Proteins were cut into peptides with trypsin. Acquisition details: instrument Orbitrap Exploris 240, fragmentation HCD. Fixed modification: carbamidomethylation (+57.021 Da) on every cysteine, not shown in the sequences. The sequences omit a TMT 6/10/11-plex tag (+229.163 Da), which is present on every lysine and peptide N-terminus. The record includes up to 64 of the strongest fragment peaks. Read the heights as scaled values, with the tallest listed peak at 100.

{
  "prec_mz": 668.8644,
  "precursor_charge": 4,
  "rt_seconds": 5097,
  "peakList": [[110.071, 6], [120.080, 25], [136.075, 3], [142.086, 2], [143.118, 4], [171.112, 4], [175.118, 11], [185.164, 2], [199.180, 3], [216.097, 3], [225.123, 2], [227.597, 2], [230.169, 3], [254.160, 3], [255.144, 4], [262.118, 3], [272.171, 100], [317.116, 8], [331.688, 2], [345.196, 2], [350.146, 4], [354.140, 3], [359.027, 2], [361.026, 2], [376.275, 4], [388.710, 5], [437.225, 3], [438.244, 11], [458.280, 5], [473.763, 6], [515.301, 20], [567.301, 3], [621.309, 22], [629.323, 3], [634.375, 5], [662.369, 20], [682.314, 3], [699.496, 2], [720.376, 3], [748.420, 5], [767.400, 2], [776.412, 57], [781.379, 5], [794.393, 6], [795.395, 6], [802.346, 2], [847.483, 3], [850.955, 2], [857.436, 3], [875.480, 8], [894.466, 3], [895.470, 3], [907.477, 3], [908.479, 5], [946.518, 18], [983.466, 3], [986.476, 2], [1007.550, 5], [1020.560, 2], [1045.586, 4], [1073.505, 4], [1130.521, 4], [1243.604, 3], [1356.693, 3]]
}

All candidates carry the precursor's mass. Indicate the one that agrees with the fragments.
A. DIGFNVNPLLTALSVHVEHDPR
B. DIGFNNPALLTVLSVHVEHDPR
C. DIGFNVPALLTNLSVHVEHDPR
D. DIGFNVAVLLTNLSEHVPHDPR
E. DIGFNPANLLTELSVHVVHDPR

Select D (DIGFNVAVLLTNLSEHVPHDPR). The matched b and y ions number 8 for A, 7 for B, 9 for C, 15 for D and 7 for E.

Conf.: almost certain, 99%
Identified fragments: {"110.071": "immonium H", "120.080": "immonium F", "143.118": "IG-CO internal", "171.112": "IG internal", "175.118": "y1", "216.097": "TN internal", "230.169": "whole tag", "254.160": "y2-H2O", "255.144": "y2-NH3", "262.118": "FN internal", "272.171": "y2", "345.196": "b1", "350.146": "PHD internal", "354.140": "SEH internal", "458.280": "b2", "515.301": "b3", "621.309": "y5", "634.375": "a4", "662.369": "b4", "720.376": "y6", "748.420": "a5", "776.412": "b5", "847.483": "a6", "857.436": "y7", "875.480": "b6", "946.518": "b7", "986.476": "y8", "1045.586": "b8", "1073.505": "y9"}